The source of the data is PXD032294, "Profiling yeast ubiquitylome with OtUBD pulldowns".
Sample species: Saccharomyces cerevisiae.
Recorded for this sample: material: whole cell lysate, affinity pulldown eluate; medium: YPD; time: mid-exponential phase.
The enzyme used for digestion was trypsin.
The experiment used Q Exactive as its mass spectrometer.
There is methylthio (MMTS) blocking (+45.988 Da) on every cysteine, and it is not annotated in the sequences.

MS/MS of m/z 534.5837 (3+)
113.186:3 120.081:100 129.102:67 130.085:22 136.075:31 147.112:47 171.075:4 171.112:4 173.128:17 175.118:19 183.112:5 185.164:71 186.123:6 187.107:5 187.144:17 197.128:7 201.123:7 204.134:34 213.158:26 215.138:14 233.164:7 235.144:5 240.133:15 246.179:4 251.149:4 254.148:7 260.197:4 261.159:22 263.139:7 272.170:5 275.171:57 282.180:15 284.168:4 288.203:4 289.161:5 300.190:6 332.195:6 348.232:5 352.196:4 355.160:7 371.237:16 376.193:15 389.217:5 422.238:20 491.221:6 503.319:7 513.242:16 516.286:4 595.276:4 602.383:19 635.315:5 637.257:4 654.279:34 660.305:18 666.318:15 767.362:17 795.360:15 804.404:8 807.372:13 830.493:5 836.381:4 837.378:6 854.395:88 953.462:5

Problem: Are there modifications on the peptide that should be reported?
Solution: No, none to report.

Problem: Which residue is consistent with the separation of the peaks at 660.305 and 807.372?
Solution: The gap equals 147.067 and corresponds to phenylalanine (F), which has a residue mass of 147.068.

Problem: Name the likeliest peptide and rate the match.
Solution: {"TLHQDAEFFDNHK": "high, 99%"}

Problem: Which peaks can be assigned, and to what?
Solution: {"y1 +K": 147.11, "y2 +H": 284.17, "y4 +DN": 513.24, "y5 +F": 660.31, "y6 +F": 807.37, "b2 +TL": 215.14, "b3 +H": 352.20, "b5 +QD": 595.28, "b6 +A": 666.32, "b7 +E": 795.36, "y1-H2O": 129.10, "y1-NH3": 130.09, "b2-H2O": 197.13, "a2": 187.14, "a7": 767.36, "F immonium": 120.08}